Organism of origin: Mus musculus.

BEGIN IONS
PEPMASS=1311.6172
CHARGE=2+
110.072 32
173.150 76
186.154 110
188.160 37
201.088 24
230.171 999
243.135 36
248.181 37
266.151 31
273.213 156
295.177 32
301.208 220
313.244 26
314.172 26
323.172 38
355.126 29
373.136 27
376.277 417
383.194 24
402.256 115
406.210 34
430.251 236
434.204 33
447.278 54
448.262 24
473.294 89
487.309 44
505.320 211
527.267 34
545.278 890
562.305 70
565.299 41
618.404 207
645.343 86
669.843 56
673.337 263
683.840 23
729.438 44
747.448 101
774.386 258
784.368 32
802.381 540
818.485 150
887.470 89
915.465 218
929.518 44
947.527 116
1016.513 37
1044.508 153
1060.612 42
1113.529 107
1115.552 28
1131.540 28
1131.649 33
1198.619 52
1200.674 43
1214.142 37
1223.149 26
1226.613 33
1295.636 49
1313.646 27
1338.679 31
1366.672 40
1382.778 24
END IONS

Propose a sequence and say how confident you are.
[+229.1629]-AEDQELES[+79.9663]LS[+79.9663]AIEAELEK[+229.1629]
Confidence in the match: confident

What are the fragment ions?
mz,ion
201.088,int EA
230.171,whole tag
243.135,int EL
273.213,a1
301.208,b1
314.172,int AIE
355.126,int EDQ-H2O
373.136,int EDQ
376.277,y1
402.256,a2
430.251,b2
487.309,y2-H2O
505.320,y2
527.267,b3-H2O
545.278,b3
618.404,y3
645.343,a4
673.337,b4
729.438,y4-H2O
747.448,y4
774.386,a5
784.368,b5-H2O
802.381,b5
818.485,y5
887.470,a6
915.465,b6
929.518,y6-H2O
947.527,y6
1016.513,a7
1044.508,b7
1060.612,y7
1113.529,b8-H3PO4
1131.649,y8
1200.674,y9-H3PO4
1226.613,b9-H3PO4